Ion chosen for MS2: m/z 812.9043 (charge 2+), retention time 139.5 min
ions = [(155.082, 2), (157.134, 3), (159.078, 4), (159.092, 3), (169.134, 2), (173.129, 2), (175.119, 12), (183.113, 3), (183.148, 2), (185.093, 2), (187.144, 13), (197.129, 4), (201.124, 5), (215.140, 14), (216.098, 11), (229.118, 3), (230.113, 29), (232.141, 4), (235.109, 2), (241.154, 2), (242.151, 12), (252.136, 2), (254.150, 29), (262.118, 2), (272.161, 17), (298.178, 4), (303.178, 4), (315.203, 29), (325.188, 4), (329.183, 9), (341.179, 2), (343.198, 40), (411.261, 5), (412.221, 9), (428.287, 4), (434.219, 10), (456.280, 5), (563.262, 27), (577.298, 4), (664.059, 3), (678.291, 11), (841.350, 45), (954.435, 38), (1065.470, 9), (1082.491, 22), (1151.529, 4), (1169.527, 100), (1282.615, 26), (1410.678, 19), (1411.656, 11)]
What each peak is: internal-TG at 159.08, internal-IS-CO at 173.13, y1 at 175.12, internal-IS-H2O at 183.11, a2 at 187.14, b2-H2O at 197.13, internal-IS at 201.12, b2 at 215.14, internal-SQ at 216.10, internal-TGA at 230.11, y2 at 232.14, internal-QL at 242.15, b3-H2O at 254.15, b3 at 272.16, y3 at 303.18, a4 at 315.20, b4-H2O at 325.19, internal-ISQ at 329.18, b4 at 343.20, a5 at 428.29, y4 at 434.22, b5 at 456.28, y5 at 563.26, y6 at 678.29, y7 at 841.35, y8 at 954.44, y9-NH3 at 1065.47, y9 at 1082.49, y10-H2O at 1151.53, y10 at 1169.53, y11 at 1282.62, y13 at 1410.68
Shortlist: {"LTGAISQLYDEMAGR": 0.99}
Modifications: none
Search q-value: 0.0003
Observed mass: 1623.794 Da
Residues whose order the peaks leave open: L1-T2

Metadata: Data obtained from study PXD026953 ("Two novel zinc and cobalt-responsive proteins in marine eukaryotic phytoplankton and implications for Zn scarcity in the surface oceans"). The study asks how marine diatoms respond at the proteome level to scarce zinc and cobalt, and identifies two Zn/Co responsive proteins (ZCRP-A and ZCRP-B). In this dataset, Thalassiosira pseudonana cultures grown with added zinc (no cobalt) or with a range of added cobalt (no zinc) were analysed by label-free global proteomics. Proteolytic enzyme: trypsin. Measured on Q Exactive.